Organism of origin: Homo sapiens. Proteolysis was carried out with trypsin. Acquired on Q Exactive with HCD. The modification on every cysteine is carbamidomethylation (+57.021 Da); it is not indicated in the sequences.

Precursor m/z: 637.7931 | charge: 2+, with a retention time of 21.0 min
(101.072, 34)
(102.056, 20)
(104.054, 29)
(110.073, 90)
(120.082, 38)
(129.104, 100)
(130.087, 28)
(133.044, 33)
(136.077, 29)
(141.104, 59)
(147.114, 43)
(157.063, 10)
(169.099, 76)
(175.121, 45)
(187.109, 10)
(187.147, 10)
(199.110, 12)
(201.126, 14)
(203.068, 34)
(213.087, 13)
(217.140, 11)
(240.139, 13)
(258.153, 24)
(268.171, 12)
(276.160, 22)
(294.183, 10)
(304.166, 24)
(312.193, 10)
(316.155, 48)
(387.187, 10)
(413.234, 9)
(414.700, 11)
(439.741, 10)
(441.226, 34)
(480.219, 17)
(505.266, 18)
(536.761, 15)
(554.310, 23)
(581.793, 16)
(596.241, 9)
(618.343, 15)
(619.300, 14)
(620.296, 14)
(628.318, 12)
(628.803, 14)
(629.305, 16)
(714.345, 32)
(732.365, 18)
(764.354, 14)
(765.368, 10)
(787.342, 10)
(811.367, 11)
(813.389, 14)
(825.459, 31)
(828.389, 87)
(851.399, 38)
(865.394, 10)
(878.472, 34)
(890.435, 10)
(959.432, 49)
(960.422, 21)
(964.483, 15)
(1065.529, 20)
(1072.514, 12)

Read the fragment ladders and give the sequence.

The precursor ion (m/z 637.7931, charge 2+) has a neutral mass of 1273.572 Da.

y ladder as read from the C-terminus, with water plus a proton (19.018) as the base:
y1 175.121: +156.103 = R
y2 304.166: +129.045 = E
y3 441.226: +137.060 = H
y4 554.310: +113.084 = L/I
y5 714.345: +160.035 = C(+57.02)
y6 828.389: +114.044 = N
y7 959.432: +131.043 = M
y8 1072.514: +113.082 = L/I
Mass difference, last y ion to MH+: 202.06 = a gap consistent with A + M, or D + S

b fragments, read from the N-terminus, starting with one proton (1.007):
b2 203.068: +202.061 = a gap consistent with A + M, or D + S
b3 316.155: +113.087 = L/I

The steps fix {202.061}LMNCLHER, where a mass stands for residues that they leave open. Read L as L or I.

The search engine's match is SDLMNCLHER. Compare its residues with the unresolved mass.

202.061 = SD (calculated 202.059)
Peptide mass: 1273.554 Da (calculated).

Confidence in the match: 0.99
Matched peaks: 110.073 is imm H, 828.389 is y6, 959.432 is y7, 316.155 is b3, 175.121 is y1, 441.226 is y3, 203.068 is b2, 133.044 is imm C(cam), 714.345 is y5, 104.054 is imm M, 304.166 is y2, 554.310 is y4, 102.056 is imm E, 480.219 is y7^2, 536.761 is y8^2, 1072.514 is y8, 414.700 is y6^2, 811.367 is y6-NH3